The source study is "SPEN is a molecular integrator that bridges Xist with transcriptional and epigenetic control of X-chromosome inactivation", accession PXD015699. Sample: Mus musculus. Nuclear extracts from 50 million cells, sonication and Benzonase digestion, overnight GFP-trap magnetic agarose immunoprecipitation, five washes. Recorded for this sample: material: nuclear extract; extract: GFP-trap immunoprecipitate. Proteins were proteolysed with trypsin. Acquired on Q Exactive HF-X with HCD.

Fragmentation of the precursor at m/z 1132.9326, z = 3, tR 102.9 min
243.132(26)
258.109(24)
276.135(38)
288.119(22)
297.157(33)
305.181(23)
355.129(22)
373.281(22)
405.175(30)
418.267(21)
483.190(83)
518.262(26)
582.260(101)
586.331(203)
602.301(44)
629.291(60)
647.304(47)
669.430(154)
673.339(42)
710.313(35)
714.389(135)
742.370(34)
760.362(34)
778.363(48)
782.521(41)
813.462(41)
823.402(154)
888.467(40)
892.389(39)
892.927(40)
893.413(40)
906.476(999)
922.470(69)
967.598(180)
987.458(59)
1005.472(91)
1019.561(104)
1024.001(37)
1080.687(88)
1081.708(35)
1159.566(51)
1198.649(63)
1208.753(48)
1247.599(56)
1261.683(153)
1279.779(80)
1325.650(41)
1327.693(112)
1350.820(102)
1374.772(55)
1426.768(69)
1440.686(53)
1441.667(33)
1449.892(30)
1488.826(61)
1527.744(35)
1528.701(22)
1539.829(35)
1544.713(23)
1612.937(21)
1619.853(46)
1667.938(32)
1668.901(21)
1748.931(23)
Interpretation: ADTVNQILHAFDDSKEYVAAQLGQLPAQLLK
Certainty: 99%
PTMs: none; Formula: C152H242N40O48; Calculated monoisotopic mass: 3395.7725 Da; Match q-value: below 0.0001; Residues whose order the peaks leave open: A1-T3, V4-Q6, L8-D12, S14-E16, G23-Q24, P26-Q28, L29-K31
Ions assigned: 967.598 y9; 669.430 y6; 1350.820 y13; 1080.687 y10; 1279.779 y12; 629.291 b6; 1440.686 b13; 1208.753 y11; 782.521 y7; 1325.650 b12; 892.927 b16^2; 1024.001 b18^2; 742.370 b7; 297.157 int PAQ; 1449.892 y14; 288.119 b3; 373.281 y3; 1612.937 y15
Looks chimeric with: ELFQEMNIELIPPYMIASK (2+, m/z 1133.58): 305.181 y3; 418.267 y4; 518.262 b4; 647.304 b5; 892.389 b7; 906.476 y8; 1005.472 b8; 1019.561 y9; 1247.599 b10; 1261.683 y11; 1374.772 y12; 1488.826 y13; 1619.853 y14